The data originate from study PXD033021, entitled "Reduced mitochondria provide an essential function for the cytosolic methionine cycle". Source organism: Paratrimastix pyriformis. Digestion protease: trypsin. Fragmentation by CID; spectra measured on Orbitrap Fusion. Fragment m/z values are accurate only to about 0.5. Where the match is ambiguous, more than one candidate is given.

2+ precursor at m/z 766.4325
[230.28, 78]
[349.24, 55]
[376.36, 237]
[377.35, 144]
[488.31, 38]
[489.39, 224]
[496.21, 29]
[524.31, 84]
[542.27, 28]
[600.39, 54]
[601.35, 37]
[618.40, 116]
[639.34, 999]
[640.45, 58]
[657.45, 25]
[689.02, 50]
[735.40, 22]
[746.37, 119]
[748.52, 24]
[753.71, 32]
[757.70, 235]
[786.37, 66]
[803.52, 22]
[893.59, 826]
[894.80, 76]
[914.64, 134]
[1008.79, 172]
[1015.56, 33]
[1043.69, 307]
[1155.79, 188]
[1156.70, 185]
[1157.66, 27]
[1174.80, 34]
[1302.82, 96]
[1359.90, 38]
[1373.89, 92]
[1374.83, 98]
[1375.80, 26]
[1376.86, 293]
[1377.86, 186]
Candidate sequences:
* [+229.1629]-FFDFQEIK[+229.1629] (0.99)
Mods: a TMT 6/10/11-plex tag on the N-terminus and a TMT 6/10/11-plex tag on K8
Theoretical neutral mass: 1530.8488 Da
Bonds covered: 7 of 7
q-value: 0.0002
Source protein: Dynamin-related protein (PAPYR_10702, A0ABQ8U805)
Species: Paratrimastix pyriformis
Precursor neutral mass: 1530.850 Da
Stretches of unproven order: none
Ion assignments: 376.36 y1, 489.39 y2, 618.40 y3, 746.37 y4, 893.59 y5, 1008.79 y6, 1155.79 y7, 524.31 b2, 639.34 b3, 786.37 b4, 914.64 b5, 1043.69 b6, 600.39 y3-H2O, 349.24 a1, 1015.56 a6, 757.70 parent-H2O++, 640.45 b3 13C